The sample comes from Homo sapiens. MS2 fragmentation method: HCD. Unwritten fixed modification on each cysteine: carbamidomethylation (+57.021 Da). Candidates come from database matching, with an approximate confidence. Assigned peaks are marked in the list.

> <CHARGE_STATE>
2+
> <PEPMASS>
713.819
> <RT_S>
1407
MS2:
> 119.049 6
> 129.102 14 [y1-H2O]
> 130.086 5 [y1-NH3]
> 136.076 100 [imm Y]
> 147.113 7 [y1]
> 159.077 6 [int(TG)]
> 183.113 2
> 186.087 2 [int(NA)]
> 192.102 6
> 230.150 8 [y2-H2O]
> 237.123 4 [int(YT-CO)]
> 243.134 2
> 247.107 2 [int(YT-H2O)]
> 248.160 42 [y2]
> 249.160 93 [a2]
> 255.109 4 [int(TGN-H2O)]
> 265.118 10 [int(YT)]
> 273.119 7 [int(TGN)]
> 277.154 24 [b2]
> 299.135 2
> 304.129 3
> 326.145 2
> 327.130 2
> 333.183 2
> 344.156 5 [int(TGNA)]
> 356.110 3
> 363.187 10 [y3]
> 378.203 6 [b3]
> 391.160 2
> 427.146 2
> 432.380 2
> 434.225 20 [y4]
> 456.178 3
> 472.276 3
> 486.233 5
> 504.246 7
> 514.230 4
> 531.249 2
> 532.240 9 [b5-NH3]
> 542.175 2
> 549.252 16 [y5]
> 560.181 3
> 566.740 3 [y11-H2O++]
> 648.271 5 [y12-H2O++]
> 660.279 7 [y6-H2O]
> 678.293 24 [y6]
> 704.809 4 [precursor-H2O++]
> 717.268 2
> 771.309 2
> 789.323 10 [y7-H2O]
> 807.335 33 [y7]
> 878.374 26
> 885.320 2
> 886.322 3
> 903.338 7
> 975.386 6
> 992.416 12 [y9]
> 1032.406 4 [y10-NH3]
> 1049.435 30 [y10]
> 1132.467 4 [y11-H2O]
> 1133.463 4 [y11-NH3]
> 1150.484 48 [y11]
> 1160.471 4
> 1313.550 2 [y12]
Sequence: LYTGNAEEDADTK (near certain, 99%)
Elemental formula: C59H91N15O26 | Cleavages seen: 11 of 12 | From protein: ERO1-like protein beta (ERO1B, Q86YB8) | Location: 328-340 | Residues whose order the peaks leave open: N5-A6